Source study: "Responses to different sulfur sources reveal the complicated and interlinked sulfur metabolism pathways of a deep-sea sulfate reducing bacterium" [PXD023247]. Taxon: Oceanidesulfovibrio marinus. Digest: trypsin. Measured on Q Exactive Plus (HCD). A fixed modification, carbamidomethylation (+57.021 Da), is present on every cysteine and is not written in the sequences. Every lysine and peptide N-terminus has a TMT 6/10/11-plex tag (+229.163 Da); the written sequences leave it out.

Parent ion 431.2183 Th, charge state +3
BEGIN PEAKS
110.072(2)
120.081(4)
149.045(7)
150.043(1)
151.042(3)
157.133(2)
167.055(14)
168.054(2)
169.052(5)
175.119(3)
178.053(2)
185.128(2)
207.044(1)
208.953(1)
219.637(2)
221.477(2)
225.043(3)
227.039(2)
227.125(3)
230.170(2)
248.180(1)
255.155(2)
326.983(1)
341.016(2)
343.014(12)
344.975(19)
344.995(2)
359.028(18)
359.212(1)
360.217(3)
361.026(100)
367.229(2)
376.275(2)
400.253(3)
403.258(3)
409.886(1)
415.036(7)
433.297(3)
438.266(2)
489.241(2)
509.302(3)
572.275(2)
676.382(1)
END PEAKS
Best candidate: HAAFM(ox)EANR
Posterior probability: 90%
PTMs: oxidation on M5
Chemical formula: C52[13C]4H87N16[15N]O16S
Share of listed intensity explained: 10%
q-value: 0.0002
Precursor neutral mass: 1290.633 Da
Peak assignments: {"imm(H)": 110.072, "imm(F)": 120.081, "y1": 175.119, "b2^2": 219.637, "tag ion": 230.170, "b3^2": 255.155, "b1": 367.229, "precursor-64^3": 409.886, "b2": 438.266, "y4": 489.241, "b3": 509.302, "y5-64": 572.275}